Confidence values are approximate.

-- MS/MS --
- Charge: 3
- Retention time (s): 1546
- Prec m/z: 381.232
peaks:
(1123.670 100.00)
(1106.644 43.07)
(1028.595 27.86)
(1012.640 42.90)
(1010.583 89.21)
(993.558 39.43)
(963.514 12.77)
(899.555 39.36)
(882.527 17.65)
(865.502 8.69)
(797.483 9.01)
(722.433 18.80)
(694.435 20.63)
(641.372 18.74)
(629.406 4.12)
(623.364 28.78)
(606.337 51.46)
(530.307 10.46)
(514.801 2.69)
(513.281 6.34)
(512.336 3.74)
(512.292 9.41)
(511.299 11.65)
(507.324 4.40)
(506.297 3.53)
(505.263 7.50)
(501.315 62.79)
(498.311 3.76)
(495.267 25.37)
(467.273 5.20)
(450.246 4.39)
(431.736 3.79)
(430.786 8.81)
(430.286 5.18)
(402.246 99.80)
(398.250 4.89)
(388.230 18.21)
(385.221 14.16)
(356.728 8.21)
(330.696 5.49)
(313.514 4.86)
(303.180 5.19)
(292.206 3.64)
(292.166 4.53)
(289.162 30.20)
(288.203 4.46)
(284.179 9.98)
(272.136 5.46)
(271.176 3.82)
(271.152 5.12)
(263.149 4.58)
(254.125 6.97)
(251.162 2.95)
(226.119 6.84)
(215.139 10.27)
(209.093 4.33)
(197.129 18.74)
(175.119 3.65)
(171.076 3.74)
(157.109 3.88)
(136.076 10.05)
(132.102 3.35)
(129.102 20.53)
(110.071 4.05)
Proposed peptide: ELRNKVNRL
Probability correct: 99%
Modifications: none
Molecular formula: C48H88N18O14
Theoretical neutral mass: 1140.6727 Da
Matched intensity: 50%
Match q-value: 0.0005
Organism: Homo sapiens
Observed mass: 1140.674 Da
Marked peaks:
y1: 132.102
a2: 215.139
y4(2+): 251.162
internal RN: 271.152
y2-NH3: 271.176
y2: 288.203
y3-NH3: 385.221
y3: 402.246
b4-H2O: 495.267
y8-NH3(2+): 498.311
y4: 501.315
b4: 513.281
b5-H2O: 623.364
y5: 629.406
b5: 641.372
b6-H2O: 722.433
y7-NH3: 882.527
y7: 899.555
b8-NH3: 993.558
b8: 1010.583
y8: 1012.640

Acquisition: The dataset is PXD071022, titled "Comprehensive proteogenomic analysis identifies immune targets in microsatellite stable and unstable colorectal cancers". Source species: Homo sapiens. The sample: material: primary tumor tissue (colon); clinical group: colorectal adenocarcinoma; extract: HLA class I peptides (W6/32 immunoprecipitation). Protease treatment was omitted before the peptides were measured. The experiment used Orbitrap Ascend as its mass spectrometer.